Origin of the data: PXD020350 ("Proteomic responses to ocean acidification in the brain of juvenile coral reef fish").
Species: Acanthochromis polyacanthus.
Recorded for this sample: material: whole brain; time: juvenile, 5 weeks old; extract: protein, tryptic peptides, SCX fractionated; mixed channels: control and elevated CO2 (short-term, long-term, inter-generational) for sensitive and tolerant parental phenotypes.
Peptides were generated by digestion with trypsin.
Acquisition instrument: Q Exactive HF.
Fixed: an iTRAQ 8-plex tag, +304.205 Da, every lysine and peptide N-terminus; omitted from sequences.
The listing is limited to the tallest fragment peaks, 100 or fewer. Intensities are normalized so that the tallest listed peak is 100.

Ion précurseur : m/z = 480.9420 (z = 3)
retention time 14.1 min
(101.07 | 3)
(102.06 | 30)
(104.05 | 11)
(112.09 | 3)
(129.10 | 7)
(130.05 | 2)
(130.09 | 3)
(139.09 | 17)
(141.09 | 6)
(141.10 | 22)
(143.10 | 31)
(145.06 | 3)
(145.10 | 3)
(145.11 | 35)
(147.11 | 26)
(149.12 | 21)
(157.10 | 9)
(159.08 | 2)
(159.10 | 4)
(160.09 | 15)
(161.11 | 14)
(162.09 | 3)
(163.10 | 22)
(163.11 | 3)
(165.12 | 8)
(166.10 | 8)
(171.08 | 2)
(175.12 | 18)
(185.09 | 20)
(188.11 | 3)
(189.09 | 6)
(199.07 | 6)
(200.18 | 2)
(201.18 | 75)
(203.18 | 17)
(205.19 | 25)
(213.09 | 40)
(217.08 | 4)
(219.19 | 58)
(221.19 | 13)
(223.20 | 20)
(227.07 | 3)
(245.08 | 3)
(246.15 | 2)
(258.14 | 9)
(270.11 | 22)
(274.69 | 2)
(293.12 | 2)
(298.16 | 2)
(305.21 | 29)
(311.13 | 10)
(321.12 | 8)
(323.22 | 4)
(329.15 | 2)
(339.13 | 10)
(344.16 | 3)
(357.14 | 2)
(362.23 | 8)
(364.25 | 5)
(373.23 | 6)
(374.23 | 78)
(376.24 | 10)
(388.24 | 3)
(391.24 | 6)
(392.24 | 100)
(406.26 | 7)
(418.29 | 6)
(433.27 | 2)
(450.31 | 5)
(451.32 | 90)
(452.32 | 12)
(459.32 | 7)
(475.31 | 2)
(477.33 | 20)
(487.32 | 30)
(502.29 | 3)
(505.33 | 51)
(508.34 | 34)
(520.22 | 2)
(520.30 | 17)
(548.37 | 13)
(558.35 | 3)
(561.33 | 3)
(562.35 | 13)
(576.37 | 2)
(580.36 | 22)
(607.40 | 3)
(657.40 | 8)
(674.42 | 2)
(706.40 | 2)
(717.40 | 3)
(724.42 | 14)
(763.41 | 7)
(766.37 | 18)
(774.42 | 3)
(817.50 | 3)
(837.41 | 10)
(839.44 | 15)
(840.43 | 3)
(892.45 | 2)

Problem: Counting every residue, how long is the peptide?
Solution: The peptide has 8 residues.

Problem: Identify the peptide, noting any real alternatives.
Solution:
1. SIPDGSEK - very high, 99%

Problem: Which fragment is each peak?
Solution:
y1: 451.32
y2: 580.36
y4: 724.42
y5: 839.44
b1: 392.24
b2: 505.33
b4: 717.40
b5: 774.42
y2-H2O: 562.35
y4-H2O: 706.40
b2-H2O: 487.32
a1: 364.25
a2: 477.33
internal PDG: 270.11
internal PDGS: 357.14
Imm-E: 102.06
intact tag: 305.21

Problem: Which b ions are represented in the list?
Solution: b1, b2, b4 and b5.

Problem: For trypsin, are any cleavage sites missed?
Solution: No.

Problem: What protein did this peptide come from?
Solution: hexokinase (A0A3Q1FQF1), residues 70 to 77; it is shared, with other genes numbering 1.

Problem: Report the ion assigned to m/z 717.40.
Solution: The ion at m/z 717.40 is b4, corresponding to the first 4 residues (SIPD), charge 1+.